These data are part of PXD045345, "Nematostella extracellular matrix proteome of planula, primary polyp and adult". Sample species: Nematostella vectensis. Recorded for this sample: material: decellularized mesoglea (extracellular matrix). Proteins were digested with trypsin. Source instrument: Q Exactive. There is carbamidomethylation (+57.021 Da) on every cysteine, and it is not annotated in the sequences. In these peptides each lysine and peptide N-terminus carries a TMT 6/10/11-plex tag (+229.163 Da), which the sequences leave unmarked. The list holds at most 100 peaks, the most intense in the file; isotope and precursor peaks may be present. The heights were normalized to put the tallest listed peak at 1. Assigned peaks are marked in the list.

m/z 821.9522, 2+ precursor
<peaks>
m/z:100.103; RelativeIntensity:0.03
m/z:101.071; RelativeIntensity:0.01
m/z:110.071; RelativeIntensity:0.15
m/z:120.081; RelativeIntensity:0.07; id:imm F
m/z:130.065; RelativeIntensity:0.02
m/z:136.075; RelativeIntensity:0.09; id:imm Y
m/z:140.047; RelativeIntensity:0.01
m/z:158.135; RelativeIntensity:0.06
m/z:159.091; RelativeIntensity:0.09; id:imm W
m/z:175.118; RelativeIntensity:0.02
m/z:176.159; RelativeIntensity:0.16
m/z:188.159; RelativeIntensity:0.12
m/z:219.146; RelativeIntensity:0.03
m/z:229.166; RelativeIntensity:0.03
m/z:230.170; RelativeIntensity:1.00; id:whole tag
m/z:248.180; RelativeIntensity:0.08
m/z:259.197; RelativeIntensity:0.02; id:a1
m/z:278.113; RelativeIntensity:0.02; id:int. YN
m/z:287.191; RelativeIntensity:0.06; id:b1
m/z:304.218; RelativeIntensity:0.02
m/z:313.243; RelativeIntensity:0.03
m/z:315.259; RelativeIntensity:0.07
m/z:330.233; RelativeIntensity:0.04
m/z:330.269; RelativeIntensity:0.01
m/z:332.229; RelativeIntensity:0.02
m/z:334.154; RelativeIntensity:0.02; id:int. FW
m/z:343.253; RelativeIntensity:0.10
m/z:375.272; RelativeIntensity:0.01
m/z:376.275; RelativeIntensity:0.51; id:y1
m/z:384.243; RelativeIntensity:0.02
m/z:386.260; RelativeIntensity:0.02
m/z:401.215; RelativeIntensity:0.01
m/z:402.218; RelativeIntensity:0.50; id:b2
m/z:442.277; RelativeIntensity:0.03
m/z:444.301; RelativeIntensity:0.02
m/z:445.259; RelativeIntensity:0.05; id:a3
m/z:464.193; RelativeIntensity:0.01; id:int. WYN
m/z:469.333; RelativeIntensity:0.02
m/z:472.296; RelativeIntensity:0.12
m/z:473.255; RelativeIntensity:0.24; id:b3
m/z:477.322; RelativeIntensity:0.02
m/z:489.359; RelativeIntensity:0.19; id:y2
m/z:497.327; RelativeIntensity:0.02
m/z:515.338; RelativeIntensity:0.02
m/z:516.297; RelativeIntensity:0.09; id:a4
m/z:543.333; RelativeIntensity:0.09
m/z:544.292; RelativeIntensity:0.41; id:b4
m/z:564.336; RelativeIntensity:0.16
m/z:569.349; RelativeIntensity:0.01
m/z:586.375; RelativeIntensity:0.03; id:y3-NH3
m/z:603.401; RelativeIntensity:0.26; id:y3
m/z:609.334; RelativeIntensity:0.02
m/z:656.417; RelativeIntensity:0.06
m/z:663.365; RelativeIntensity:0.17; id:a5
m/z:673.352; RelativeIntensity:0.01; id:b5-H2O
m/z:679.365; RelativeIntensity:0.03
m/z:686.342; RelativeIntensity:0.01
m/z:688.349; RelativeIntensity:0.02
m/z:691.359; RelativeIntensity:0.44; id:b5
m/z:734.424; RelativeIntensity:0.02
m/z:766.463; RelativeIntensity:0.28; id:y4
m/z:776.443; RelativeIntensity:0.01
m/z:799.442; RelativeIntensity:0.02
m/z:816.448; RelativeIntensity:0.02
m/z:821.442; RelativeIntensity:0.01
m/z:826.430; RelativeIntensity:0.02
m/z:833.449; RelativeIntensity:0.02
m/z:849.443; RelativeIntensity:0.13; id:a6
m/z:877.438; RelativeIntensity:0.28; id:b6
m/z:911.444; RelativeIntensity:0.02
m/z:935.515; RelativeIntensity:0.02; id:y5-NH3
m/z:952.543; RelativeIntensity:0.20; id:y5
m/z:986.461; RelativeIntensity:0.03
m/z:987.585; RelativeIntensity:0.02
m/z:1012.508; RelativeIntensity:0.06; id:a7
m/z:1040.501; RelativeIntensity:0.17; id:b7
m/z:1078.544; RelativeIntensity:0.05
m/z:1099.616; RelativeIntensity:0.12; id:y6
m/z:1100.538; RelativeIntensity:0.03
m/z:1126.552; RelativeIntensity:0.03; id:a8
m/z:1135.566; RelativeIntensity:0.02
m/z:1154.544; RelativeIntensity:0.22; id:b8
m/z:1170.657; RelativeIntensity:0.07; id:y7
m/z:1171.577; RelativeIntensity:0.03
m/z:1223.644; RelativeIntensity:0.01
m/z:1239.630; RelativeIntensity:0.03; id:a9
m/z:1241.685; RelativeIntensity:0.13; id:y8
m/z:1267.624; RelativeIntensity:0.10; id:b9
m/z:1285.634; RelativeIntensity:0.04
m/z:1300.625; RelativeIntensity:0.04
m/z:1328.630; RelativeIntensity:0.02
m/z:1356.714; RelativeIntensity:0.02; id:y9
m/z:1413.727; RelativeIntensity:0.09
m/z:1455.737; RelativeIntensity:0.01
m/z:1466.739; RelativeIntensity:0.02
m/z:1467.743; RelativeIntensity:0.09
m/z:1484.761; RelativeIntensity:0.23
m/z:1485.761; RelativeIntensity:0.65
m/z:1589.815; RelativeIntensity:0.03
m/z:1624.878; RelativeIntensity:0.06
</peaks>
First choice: GDAAFWYNLK, probability 99%
Theoretical neutral mass: 1641.8921 Da; Precursor error: -1.4 ppm; Intensity explained: 65%; Cleavages seen: 9 of 9; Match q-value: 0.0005